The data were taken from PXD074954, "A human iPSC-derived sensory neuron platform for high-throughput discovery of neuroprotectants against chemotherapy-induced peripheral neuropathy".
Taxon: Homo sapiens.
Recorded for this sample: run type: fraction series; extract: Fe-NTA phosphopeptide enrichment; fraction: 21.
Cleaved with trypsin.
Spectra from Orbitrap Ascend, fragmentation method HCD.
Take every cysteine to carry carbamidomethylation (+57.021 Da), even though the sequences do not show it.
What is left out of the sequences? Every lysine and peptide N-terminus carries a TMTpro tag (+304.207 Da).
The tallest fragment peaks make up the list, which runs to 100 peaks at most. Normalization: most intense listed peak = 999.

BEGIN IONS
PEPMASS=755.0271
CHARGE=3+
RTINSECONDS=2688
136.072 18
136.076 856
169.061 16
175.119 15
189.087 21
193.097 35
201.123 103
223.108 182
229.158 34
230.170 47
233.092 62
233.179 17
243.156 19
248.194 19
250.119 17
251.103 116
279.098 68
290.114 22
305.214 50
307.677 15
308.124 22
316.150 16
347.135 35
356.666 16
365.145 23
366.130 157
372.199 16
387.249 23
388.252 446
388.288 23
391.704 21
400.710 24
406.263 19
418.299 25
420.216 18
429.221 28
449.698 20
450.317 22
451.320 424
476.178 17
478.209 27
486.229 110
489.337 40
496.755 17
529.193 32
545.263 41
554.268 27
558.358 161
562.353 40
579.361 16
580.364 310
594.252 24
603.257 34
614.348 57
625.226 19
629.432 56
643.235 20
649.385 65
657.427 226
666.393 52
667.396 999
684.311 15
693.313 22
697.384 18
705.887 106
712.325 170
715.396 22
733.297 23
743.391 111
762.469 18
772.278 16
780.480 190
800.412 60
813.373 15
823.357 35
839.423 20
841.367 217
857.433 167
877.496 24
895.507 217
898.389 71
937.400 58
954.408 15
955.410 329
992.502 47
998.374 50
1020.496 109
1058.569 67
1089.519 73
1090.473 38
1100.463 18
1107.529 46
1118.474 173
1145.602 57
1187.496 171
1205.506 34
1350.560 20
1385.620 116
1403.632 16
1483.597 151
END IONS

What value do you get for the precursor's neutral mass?
The value is 2262.059 Da, the product of (m/z − 1.00728) and 3.

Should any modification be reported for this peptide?
The answer is yes: phosphorylation on T1.

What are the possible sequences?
{"T[+79.9663]PEEGGYSYDISEK": "very high, 99%"}

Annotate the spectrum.
y1 451.320; y2 580.364; y3 667.396; y4 780.480; y5 895.507; y6 1058.569; y7 1145.602; b1 486.229; b3 712.325; b4 841.367; b5 898.389; b6 955.410; b7 1118.474; b8 1205.506; b10 1483.597; y2-H2O 562.353; y3-H2O 649.385; y4-H2O 762.469; y5-H2O 877.496; b3-H3PO4 614.348; b4-H3PO4 743.391; b4-H2O 823.357; b5-H3PO4 800.412; b6-H3PO4 857.433; b6-H2O 937.400; b7-H3PO4 1020.496; b7-H2O 1100.463; b8-H3PO4 1107.529; b8-H2O 1187.496; b9-H2O 1350.560; b10-H3PO4 1385.620; a4 813.373; a7 1090.473; IS internal 201.123; YS-CO internal 223.108; YS-H2O internal 233.092; YS internal 251.103; YD internal 279.098; GYS-H2O internal 290.114; GYS internal 308.124; DIS internal 316.150; GGYS internal 365.145; SYD internal 366.130; YSYD internal 529.193; imm Y 136.076; intact tag 305.214

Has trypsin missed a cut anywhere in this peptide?
None present.

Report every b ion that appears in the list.
b1, b3, b4, b5, b6, b7, b8 and b10.